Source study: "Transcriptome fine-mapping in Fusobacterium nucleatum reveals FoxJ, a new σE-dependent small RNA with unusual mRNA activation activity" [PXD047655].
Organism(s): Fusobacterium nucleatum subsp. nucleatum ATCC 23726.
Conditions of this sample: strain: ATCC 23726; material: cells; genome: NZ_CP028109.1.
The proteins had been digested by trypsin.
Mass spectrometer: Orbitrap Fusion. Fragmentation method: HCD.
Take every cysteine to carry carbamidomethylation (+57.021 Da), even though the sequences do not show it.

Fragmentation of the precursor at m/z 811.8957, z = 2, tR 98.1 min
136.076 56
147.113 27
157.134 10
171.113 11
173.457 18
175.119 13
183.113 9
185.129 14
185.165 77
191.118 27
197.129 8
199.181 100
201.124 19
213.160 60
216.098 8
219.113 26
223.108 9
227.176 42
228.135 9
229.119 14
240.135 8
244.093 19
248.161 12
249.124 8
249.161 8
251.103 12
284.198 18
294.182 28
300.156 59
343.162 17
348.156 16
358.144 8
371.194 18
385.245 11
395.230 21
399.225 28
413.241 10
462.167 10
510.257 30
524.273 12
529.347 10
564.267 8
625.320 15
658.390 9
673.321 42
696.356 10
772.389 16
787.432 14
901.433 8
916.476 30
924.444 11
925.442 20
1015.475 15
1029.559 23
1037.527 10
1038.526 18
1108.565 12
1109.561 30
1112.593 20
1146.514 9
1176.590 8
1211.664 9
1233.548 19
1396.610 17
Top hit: IIYSMNEVYSEFK
Certainty: 0.99
Other possibilities: nothing close
Chemical formula: C75H111N15O23S; Calculated monoisotopic mass: 1621.7698 Da; Intensity explained: 34%; Bond coverage: 10 of 12; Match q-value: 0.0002; Precursor neutral mass: 1621.777 Da; Order taken from the database: S10-E11
Explained peaks: 199.181 -> a2 | 136.076 -> imm Y | 673.321 -> y5 | 227.176 -> b2 | 510.257 -> y4 | 294.182 -> y2 | 147.113 -> y1 | 1233.548 -> y10 | 1396.610 -> y11 | 343.162 -> int NEV | 772.389 -> y6 | 1015.475 -> y8 | 462.167 -> int SMNE | 1146.514 -> y9 | 901.433 -> y7
Looks chimeric with: VLADIALNNATEFTK/2 at m/z 810.43, with 213.160 -> b2 | 248.161 -> y2 | 284.198 -> b3 | 395.230 -> y3 | 399.225 -> b4 | 524.273 -> y4 | 625.320 -> y5 | 696.356 -> y6 | 924.444 -> y8 | 1037.527 -> y9 | 1108.565 -> y10